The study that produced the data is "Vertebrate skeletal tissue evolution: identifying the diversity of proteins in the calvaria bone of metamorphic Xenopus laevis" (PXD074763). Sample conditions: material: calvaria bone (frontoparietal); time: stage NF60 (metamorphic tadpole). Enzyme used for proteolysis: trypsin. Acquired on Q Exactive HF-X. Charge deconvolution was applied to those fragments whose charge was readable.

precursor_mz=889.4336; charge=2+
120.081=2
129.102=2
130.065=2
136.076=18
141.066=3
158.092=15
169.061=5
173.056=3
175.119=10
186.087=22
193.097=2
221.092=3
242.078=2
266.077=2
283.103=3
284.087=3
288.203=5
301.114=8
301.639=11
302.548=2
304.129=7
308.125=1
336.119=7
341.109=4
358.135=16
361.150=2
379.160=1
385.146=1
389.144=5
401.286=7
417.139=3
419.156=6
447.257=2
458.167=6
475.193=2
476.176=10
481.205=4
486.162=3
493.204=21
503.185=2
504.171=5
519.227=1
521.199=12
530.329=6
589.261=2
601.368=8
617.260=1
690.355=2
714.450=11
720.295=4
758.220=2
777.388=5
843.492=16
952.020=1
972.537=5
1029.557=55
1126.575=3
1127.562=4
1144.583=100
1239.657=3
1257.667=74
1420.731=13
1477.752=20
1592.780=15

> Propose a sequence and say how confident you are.
NADGYIDGEELAEILR
Match confidence: firm, 99%
Could also be: none

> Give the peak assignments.
immonium Y = 136.076, a2 = 158.092, b2-NH3 = 169.061, int DG = 173.056, y1 = 175.119, b2 = 186.087, int GY-CO = 193.097, int GY = 221.092, b3-H2O = 283.103, b3-NH3 = 284.087, y2 = 288.203, b3 = 301.114, int DGY = 336.119, b4-NH3 = 341.109, b4 = 358.135, y3 = 401.286, a5 = 493.204, b5-H2O = 503.185, b5-NH3 = 504.171, b5 = 521.199, y4 = 530.329, y5 = 601.368, b6-NH3 = 617.260, y6 = 714.450, y7 = 843.492, y8 = 972.537, y9 = 1029.557, y10-H2O = 1126.575, y10-NH3 = 1127.562, y10 = 1144.583, y11-H2O = 1239.657, y11 = 1257.667, y12 = 1420.731, y13 = 1477.752, y14 = 1592.780

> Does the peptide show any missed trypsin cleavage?
No site was missed.

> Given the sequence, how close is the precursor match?
The deviation from the calculated m/z of 889.4338 is -0.2 ppm.

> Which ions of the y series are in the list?
y1, y2, y3, y4, y5, y6, y7, y8, y9, y10, y11, y12, y13 and y14.